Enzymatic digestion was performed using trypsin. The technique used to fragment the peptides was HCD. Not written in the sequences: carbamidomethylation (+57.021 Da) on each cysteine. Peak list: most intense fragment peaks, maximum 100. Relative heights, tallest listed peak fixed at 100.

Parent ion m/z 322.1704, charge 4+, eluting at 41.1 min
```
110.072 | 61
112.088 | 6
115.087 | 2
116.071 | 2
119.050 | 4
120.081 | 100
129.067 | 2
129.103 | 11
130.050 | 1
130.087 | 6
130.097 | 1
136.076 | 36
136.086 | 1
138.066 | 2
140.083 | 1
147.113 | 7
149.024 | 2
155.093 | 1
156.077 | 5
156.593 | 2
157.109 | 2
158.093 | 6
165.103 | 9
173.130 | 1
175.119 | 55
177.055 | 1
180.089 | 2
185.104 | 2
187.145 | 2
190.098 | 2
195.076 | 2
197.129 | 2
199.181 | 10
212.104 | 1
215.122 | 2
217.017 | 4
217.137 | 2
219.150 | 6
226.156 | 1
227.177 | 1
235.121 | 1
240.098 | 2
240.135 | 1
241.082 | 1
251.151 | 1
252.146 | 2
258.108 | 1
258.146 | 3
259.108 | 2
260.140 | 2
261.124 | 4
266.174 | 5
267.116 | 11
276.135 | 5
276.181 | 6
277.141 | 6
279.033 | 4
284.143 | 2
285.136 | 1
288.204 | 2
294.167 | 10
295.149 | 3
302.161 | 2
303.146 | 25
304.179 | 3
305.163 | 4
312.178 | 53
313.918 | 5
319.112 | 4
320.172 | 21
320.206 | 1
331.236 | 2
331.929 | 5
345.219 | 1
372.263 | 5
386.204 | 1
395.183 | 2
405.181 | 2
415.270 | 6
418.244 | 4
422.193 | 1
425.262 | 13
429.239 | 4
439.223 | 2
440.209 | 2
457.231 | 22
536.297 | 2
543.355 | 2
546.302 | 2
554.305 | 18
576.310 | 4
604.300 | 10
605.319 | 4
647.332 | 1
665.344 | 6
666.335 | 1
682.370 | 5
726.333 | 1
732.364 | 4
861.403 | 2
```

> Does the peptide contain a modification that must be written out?
No, there is none to report.

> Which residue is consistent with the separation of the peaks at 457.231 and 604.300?
Observed 147.069, residue mass 147.068, matched to phenylalanine (F).

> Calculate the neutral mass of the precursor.
Subtract 1.00728 from the m/z and multiply the result by 4: 1284.652 Da.

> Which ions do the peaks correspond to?
mz,ion
175.12,y1 +R
312.18,y2 +H
156.59,y2++
425.26,y3 +L
554.31,y4 +E
682.37,y5 +Q
320.17,b2 +YR
457.23,b3 +H
604.30,b4 +F
732.36,b5 +Q
861.40,b6 +E
157.11,y1-H2O
158.09,y1-NH3
294.17,y2-H2O
295.15,y2-NH3
536.30,y4-H2O
665.34,y5-NH3
302.16,b2-H2O
303.15,b2-NH3
439.22,b3-H2O
440.21,b3-NH3
429.24,a3
240.10,int(QE-H2O)
251.15,int(LH)
258.11,int(QE)
276.14,int(FQ)
285.14,int(HF)
110.07,H immonium
112.09,R-NH3 immonium
120.08,F immonium
136.08,Y immonium

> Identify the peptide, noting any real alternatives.
YRHFQELHR
Reliability: secure
Alternative assignments: none found

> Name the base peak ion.
That peak, m/z 120.081, is F immonium: the immonium ion of phenylalanine.

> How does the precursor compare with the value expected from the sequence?
m/z calculated: 322.1692. Resulting error: +3.8 ppm.

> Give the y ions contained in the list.
y1, y2, y3, y4 and y5.